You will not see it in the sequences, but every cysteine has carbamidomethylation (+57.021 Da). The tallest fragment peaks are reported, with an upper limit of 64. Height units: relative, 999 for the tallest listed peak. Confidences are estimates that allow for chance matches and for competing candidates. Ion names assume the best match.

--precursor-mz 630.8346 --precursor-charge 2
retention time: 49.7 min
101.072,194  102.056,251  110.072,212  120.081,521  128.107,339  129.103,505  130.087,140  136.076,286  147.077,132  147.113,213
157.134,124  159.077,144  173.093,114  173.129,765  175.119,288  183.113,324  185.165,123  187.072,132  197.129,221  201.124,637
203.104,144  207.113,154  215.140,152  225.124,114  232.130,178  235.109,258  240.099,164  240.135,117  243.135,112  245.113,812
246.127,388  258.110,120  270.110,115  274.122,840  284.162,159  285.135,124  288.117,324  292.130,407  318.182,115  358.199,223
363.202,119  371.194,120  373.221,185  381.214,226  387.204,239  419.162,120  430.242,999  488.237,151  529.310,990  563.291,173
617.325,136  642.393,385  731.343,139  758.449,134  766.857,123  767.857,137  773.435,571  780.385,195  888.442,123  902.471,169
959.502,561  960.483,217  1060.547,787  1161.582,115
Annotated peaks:
y1 +R: 175.119
y3 +PT: 373.221
y4 +G: 430.242
y5 +V: 529.310
y6 +I: 642.393
y7 +M: 773.435
y8 +E: 902.471
y9 +G: 959.502
y10 +T: 1060.547
y11 +T: 1161.582
b2 +VT: 201.124
b5 +TGE: 488.237
b9: 888.442
b2-18: 183.113
b3-18: 284.162
a2: 173.129
int(TG): 159.077
int(GE): 187.072
int(TT): 203.104
int(TGE-18): 270.110
int(TGE): 288.117
int(TGEM): 419.162
Imm-E: 102.056
Best candidate: VTTGEMIVGPTR (99%)
Modified residues: none | Share of listed intensity explained: 47% | Bonds covered: 10 of 11 | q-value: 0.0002 | Observed mass: 1259.655 Da

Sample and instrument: organism=Marchantia polymorpha. Cleavage enzyme: trypsin. Tandem mass spectra were obtained on Q Exactive by means of HCD fragmentation.